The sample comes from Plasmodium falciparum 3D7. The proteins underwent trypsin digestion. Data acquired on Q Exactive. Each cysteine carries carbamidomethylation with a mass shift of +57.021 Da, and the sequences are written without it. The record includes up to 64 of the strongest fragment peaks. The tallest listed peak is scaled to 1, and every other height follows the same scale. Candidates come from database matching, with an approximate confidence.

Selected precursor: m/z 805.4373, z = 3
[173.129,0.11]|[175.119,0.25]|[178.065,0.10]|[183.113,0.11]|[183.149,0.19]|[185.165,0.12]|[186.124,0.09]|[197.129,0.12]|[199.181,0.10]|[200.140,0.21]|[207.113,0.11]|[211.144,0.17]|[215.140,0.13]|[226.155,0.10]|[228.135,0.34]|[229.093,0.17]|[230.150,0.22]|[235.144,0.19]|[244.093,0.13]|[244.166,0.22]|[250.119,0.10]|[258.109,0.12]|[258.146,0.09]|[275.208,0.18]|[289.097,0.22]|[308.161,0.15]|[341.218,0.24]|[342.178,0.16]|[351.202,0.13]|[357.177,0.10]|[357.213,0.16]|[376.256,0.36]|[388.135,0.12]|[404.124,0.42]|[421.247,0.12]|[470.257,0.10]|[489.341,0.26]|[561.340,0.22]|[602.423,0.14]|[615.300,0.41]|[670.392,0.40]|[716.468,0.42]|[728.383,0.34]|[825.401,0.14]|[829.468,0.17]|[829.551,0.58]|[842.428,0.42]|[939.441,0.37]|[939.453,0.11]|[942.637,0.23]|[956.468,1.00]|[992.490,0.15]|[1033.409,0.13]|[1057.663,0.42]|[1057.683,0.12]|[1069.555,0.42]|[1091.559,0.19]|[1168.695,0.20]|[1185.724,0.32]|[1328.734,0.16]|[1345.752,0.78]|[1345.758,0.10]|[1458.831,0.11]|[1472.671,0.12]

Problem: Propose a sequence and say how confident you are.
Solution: KVEEELNNICQDILNLLTKK
Confidence: 99%

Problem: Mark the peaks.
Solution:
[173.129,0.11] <unassigned>|[175.119,0.25] <unassigned>|[178.065,0.10] <unassigned>|[183.113,0.11] <unassigned>|[183.149,0.19] <unassigned>|[185.165,0.12] <unassigned>|[186.124,0.09] <unassigned>|[197.129,0.12] <LT-H2O internal>|[199.181,0.10] <unassigned>|[200.140,0.21] <LN-CO internal>|[207.113,0.11] <unassigned>|[211.144,0.17] <b2-NH3>|[215.140,0.13] <LT internal>|[226.155,0.10] <unassigned>|[228.135,0.34] <LN internal>|[229.093,0.17] <NN internal>|[230.150,0.22] <TK internal>|[235.144,0.19] <unassigned>|[244.093,0.13] <QD internal>|[244.166,0.22] <unassigned>|[250.119,0.10] <unassigned>|[258.109,0.12] <unassigned>|[258.146,0.09] <unassigned>|[275.208,0.18] <y2>|[289.097,0.22] <CQ internal>|[308.161,0.15] <unassigned>|[341.218,0.24] <ILN internal>|[342.178,0.16] <LNN internal>|[351.202,0.13] <unassigned>|[357.177,0.10] <ELN internal>|[357.213,0.16] <b3>|[376.256,0.36] <y3>|[388.135,0.12] <EEE internal>|[404.124,0.42] <CQD internal>|[421.247,0.12] <unassigned>|[470.257,0.10] <unassigned>|[489.341,0.26] <y4>|[561.340,0.22] <unassigned>|[602.423,0.14] <y5>|[615.300,0.41] <b5>|[670.392,0.40] <unassigned>|[716.468,0.42] <y6>|[728.383,0.34] <b6>|[825.401,0.14] <b7-NH3>|[829.468,0.17] <unassigned>|[829.551,0.58] <y7>|[842.428,0.42] <b7>|[939.441,0.37] <b8-NH3>|[939.453,0.11] <unassigned>|[942.637,0.23] <y8>|[956.468,1.00] <b8>|[992.490,0.15] <unassigned>|[1033.409,0.13] <unassigned>|[1057.663,0.42] <y9>|[1057.683,0.12] <unassigned>|[1069.555,0.42] <b9>|[1091.559,0.19] <unassigned>|[1168.695,0.20] <y10-NH3>|[1185.724,0.32] <y10>|[1328.734,0.16] <y11-NH3>|[1345.752,0.78] <y11>|[1345.758,0.10] <unassigned>|[1458.831,0.11] <y12>|[1472.671,0.12] <b12>

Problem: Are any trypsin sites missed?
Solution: Missed after K1 and K19; count 2.

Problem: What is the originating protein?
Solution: 14-3-3 protein I (14-3-3I, C0H4V6), residues 100 to 119.

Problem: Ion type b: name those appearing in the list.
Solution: b3, b5, b6, b7, b8, b9 and b12.

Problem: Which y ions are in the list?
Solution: y2, y3, y4, y5, y6, y7, y8, y9, y10, y11 and y12.